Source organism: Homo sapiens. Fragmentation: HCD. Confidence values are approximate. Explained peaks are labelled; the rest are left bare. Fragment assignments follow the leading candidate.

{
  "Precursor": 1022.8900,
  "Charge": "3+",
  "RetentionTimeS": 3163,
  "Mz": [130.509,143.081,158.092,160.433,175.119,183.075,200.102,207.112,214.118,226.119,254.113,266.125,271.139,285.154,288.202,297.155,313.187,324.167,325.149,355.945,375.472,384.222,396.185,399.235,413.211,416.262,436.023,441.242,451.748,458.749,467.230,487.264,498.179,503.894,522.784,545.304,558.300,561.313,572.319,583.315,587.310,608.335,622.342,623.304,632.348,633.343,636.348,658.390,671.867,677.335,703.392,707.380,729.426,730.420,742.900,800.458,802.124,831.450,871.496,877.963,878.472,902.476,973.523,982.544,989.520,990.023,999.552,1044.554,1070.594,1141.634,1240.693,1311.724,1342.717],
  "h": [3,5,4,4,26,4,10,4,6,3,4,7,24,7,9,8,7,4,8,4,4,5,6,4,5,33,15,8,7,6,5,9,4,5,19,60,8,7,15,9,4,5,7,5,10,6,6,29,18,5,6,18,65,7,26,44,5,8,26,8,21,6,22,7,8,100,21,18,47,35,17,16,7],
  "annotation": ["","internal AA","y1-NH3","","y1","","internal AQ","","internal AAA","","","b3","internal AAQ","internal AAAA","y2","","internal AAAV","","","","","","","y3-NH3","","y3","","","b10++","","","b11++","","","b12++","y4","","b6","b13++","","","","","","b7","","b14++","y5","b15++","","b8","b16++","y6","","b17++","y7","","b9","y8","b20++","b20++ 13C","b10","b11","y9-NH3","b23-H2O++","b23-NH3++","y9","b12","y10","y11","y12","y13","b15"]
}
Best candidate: AGHPVVAAQAAAVQAAAAQAAVAAQAAALEQLR isolated at M+1
Assignment confidence: fairly high
Modifications: none
Molecular formula: C132H221N43O41
Calculated monoisotopic mass: 3064.6530 Da
Explained intensity: 83%
Cleavages seen: 26 of 32
Organism: Homo sapiens
Measured neutral mass: 3065.648 Da (M+1 peak)
Residues whose order the peaks leave open: A1-H3, P4-V6, A18-A20